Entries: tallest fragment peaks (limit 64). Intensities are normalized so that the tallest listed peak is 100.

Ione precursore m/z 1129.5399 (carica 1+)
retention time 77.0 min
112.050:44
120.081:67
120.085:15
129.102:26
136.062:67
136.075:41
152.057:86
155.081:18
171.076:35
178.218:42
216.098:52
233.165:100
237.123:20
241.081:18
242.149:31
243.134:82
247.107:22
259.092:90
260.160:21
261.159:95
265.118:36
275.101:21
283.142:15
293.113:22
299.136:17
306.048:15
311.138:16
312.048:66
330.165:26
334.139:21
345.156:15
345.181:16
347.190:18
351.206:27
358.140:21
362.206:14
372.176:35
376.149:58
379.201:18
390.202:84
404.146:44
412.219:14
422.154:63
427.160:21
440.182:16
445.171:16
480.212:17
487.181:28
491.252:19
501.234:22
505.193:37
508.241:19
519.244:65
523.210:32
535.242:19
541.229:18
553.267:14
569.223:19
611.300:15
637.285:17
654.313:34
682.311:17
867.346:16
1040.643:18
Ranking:
1. FLEEYTSQL - 0.99
Mods: none
Chemical formula: C52H76N10O18
Theoretical neutral mass: 1128.5339 Da
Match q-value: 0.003
Species: Homo sapiens
Stretches of unproven order: F1-L2, Q8-L9
Peak labels: {"a(2)": 233.165, "b(2)": 261.159, "b(3)": 390.202, "imm. F": 120.081, "b(4)": 519.244, "internal EEY": 422.154, "internal EEY-H2O": 404.146, "imm. Y": 136.075, "internal LEE": 372.176, "a(5)": 654.313, "y(2)-H2O": 242.149, "b(4)-H2O": 501.234, "y(2)": 260.160, "internal LEEY": 535.242, "a(4)": 491.252, "y(3)": 347.190, "b(5)": 682.311, "internal YTSQ": 480.212, "y(5)": 611.300, "a(3)": 362.206}

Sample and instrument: Sample origin: Homo sapiens. The experiment did not involve protease digestion of the sample. MS instrument: Orbitrap Fusion Lumos | fragmentation: HCD.